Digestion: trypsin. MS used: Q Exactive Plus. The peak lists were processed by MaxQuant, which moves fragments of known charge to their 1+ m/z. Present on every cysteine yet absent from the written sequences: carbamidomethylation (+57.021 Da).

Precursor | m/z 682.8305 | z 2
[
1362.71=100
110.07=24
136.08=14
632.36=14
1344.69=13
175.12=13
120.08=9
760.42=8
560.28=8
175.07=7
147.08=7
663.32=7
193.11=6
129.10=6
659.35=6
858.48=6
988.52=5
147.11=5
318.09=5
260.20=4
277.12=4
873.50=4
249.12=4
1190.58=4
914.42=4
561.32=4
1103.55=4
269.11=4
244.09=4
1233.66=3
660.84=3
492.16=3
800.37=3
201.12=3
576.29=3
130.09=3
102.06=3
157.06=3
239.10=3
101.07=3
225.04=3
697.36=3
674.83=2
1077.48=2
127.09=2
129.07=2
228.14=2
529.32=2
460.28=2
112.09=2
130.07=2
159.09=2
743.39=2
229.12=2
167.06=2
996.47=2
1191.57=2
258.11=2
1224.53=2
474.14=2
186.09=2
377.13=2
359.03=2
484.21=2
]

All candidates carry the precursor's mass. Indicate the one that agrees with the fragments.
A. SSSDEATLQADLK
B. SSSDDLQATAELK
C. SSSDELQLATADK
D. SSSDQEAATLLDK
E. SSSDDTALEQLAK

B (SSSDDLQATAELK).

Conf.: 99%
Peak identities:
* 147.11 = y1
* 260.20 = y2
* 460.28 = y4
* 561.32 = y5
* 632.36 = y6
* 760.42 = y7
* 873.50 = y8
* 988.52 = y9
* 1103.55 = y10
* 1190.58 = y11
* 175.07 = b2
* 377.13 = b4
* 492.16 = b5
* 129.10 = y1-H2O
* 130.09 = y1-NH3
* 743.39 = y7-NH3
* 157.06 = b2-H2O
* 244.09 = b3-H2O
* 474.14 = b5-H2O
* 147.08 = a2
* 318.09 = internal SDD
* 101.07 = Imm-Q
* 102.06 = Imm-E